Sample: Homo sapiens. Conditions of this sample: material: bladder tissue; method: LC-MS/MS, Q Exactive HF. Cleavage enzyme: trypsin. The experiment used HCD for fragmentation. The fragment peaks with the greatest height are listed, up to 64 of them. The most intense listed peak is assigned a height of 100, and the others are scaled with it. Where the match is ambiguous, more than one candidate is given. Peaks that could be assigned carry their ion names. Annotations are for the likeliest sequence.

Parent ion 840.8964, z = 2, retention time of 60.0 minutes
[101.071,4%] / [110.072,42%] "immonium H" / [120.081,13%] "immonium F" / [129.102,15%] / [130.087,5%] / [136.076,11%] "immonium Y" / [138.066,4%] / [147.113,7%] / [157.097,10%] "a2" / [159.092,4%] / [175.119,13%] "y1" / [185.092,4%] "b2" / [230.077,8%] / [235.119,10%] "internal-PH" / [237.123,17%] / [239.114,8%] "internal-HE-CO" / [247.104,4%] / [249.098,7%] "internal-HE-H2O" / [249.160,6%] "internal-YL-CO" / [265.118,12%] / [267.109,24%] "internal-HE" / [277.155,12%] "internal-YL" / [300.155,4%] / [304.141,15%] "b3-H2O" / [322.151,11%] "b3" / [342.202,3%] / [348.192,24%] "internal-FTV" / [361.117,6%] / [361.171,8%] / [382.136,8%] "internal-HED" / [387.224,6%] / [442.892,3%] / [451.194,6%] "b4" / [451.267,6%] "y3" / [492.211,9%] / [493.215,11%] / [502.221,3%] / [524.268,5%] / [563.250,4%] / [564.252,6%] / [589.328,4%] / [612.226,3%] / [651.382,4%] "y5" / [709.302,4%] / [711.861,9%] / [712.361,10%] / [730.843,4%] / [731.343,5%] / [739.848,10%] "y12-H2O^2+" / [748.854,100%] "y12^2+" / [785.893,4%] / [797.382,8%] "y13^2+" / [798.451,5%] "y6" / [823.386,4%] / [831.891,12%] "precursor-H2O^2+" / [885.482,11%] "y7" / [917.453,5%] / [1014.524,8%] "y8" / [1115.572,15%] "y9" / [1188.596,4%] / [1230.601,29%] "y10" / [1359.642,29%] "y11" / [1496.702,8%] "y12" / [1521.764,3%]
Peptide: SPHEDTESFTVYLR
Confidence in the match: 99%
Calculated mass: 1679.7791 Da | Error: -0.5 ppm | Intensity explained: 70% | Protein match: Proton-coupled zinc antiporter SLC30A9, mitochondrial (SLC30A9, Q6PML9) | Protein positions: 157-170 | Species: Homo sapiens | Observed mass: 1679.778 Da